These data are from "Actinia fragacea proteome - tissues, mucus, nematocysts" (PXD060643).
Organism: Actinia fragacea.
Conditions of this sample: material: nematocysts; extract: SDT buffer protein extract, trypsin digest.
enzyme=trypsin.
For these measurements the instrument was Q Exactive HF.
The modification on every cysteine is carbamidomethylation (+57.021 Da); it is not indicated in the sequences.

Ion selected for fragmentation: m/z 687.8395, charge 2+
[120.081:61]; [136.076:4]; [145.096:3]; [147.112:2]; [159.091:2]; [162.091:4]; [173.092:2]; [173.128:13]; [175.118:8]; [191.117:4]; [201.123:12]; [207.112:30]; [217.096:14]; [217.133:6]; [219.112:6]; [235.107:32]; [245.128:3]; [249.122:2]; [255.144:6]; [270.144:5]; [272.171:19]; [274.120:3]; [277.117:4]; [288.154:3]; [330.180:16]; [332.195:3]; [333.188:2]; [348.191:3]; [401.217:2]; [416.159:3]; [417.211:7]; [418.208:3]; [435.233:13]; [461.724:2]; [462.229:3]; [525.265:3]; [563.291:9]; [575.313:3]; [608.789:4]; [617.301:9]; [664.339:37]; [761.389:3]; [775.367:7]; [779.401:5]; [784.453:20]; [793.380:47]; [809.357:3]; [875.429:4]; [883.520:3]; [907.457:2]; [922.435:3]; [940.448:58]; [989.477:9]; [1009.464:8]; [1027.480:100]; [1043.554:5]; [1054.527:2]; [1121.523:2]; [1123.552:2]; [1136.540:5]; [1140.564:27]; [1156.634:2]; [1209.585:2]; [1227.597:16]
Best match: FSLSFETQYPR (prob. 99%)
Molecular formula: C64H91N15O19; Calculated mass: 1373.6616 Da; Mass error: +2.1 ppm; Intensity explained: 73%; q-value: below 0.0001; Neutral mass: 1373.664 Da; Residues the ladder does not order: S4-F5
Fragment matches: 120.081 [Imm-F], 136.076 [Imm-Y], 173.128 [int. SL-CO], 175.118 [y1], 201.123 [int. SL], 207.112 [a2], 217.096 [b2-H2O], 235.107 [b2], 249.122 [int. FE-CO], 255.144 [y2-NH3], 270.144 [int. SLS-H2O], 272.171 [y2], 277.117 [int. FE], 288.154 [int. SLS], 330.180 [b3-H2O], 348.191 [b3], 417.211 [b4-H2O], 418.208 [y3-NH3], 435.233 [y3], 461.724 [y7-H2O(2+)], 563.291 [y4], 664.339 [y5], 775.367 [y6-H2O], 793.380 [y6], 922.435 [b8-H2O], 1009.464 [y8-H2O], 1027.480 [y8], 1140.564 [y9], 1209.585 [y10-H2O], 1227.597 [y10]
Apparently also in the isolation window: AAPFNNWLESAR, 2+, precursor 688.34. Ions: 333.188 [y3], 462.229 [y4], 575.313 [y5], 761.389 [y6], 875.429 [y7], 989.477 [y8], 1136.540 [y9]